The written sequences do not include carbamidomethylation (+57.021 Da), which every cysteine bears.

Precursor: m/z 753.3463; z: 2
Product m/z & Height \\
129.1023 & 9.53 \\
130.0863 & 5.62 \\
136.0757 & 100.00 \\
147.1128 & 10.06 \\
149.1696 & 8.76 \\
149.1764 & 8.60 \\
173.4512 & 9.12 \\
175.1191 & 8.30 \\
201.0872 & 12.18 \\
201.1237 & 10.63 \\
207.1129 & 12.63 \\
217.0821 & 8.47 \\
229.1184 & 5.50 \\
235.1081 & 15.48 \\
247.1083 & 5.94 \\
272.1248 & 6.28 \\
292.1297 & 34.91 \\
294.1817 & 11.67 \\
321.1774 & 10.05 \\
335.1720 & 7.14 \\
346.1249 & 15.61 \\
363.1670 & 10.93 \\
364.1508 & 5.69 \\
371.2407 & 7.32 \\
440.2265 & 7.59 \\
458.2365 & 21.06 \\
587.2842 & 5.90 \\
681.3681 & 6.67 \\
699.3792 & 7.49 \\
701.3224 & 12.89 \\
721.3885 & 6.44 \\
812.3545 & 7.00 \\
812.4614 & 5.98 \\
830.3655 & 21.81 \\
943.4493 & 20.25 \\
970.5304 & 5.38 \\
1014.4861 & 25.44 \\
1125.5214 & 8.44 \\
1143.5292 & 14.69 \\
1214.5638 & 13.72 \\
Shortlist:
1. GAYAEALENEHSSK	firm, 99%
Elemental formula: C63H96N18O25
Monoisotopic mass: 1504.6794 Da
Precursor mass error: -0.9 ppm
Backbone bonds with an ion: 10 of 13
Observed mass: 1504.678 Da
What each peak is: 147.1128 is y1 +K | 321.1774 is y3 +SS | 458.2365 is y4 +H | 587.2842 is y5 +E | 701.3224 is y6 +N | 830.3655 is y7 +E | 943.4493 is y8 +L | 1014.4861 is y9 +A | 1143.5292 is y10 +E | 1214.5638 is y11 +A | 292.1297 is b3 +GAY | 363.1670 is b4 +A | 129.1023 is y1-H2O | 130.0863 is y1-NH3 | 440.2265 is y4-H2O | 812.3545 is y7-H2O | 1125.5214 is y10-H2O | 335.1720 is a4 | 201.0872 is internal AE | 207.1129 is internal AY-CO | 235.1081 is internal AY | 272.1248 is internal AEA | 364.1508 is internal YAE | 136.0757 is imm. Y

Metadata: The sample is from Fusobacterium nucleatum subsp. nucleatum ATCC 23726. Sample details: strain: ATCC 23726; material: cells; genome: NZ_CP028109.1. Proteolytic enzyme: trypsin. MS instrument: Orbitrap Fusion | fragmentation: HCD.